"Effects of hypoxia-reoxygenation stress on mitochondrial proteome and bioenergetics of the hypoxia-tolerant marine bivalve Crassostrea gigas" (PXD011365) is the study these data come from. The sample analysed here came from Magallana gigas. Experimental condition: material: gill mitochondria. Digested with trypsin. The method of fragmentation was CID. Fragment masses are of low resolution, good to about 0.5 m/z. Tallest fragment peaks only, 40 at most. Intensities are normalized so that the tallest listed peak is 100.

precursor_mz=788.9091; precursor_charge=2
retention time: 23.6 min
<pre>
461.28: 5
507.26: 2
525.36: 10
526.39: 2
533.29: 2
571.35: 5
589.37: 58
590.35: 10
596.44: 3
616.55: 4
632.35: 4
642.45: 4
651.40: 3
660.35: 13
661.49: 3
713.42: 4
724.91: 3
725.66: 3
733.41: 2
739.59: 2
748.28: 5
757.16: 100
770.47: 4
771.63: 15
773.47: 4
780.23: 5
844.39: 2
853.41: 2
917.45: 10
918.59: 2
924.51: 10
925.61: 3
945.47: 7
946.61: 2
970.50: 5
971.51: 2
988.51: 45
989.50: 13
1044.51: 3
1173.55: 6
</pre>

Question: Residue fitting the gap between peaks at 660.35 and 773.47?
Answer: Measured gap 113.12 versus residue mass 113.08: a match to leucine or isoleucine (L/I).

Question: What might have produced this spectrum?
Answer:
  M(+15.99)QKEVTALAPPTM(+15.99)K | 99%

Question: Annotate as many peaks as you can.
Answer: b4 (533.29) | y5-H2O (571.35) | y5 (589.37) | y5 isotope (590.35) | b5 (632.35) | y12++ (651.40) | y6 (660.35) | y6 isotope (661.49) | b6 (733.41) | y7 (773.47) | y8 (844.39) | b8 (917.45) | b8 isotope (918.59) | y9 (945.47) | y9 isotope (946.61) | b9-H2O (970.50) | b9 (988.51) | b9 isotope (989.50) | y10 (1044.51) | y11 (1173.55)

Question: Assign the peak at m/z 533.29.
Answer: The signal at m/z 533.29 is annotated b4: the first 4 residues (MQKE), charge 1+.

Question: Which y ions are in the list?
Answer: y5, y6, y7, y8, y9, y10, y11 and y12.